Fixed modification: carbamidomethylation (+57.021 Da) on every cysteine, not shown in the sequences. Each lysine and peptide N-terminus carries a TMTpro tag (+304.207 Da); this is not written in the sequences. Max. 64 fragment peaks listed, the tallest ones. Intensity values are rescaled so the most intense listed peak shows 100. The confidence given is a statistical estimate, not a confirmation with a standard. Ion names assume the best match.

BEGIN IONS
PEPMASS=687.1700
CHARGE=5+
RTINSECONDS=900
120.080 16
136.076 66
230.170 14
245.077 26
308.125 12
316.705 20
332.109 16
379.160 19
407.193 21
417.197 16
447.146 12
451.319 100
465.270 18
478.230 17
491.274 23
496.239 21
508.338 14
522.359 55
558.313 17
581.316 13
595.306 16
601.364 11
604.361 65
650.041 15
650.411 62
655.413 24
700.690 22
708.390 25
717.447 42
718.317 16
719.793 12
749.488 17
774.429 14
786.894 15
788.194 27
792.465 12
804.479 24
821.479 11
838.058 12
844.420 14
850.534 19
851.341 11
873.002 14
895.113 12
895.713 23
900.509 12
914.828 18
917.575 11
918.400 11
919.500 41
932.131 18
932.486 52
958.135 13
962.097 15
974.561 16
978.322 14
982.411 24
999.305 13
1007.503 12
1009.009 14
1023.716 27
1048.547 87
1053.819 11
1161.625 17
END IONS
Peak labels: imm. Y = 136.076, internal DE = 245.077, internal GSY = 308.125, internal SDE = 332.109, internal GSYA = 379.160, y1 = 451.319, b2 = 491.274, internal PPETA = 496.239, y2 = 522.359, internal PPETAV = 595.306, b3 = 604.361, y3 = 650.411, b4 = 717.447, y4 = 749.488, b5 = 804.479, b6 = 919.500, y16++ = 974.561, b7 = 1048.547, b8 = 1161.625
Candidate sequences:
  EGILSDEIYCPPETAVLLGSYAVQAK: 90%
Calculated mass: 3430.8191 Da
Error: -1.6 ppm
Species: Homo sapiens
Observed mass: 3430.814 Da
Residues whose order the peaks leave open: E1-G2, Y9-C10, P11-A22

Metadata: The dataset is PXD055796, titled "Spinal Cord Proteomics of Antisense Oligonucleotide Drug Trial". The sample was obtained from Homo sapiens. Experimental condition: run type: fraction series; material: spinal cord tissue; extract: high-pH reversed-phase peptide fraction; fraction: 86. The digestion used trypsin. Note that the data were acquired on Orbitrap Astral with HCD fragmentation.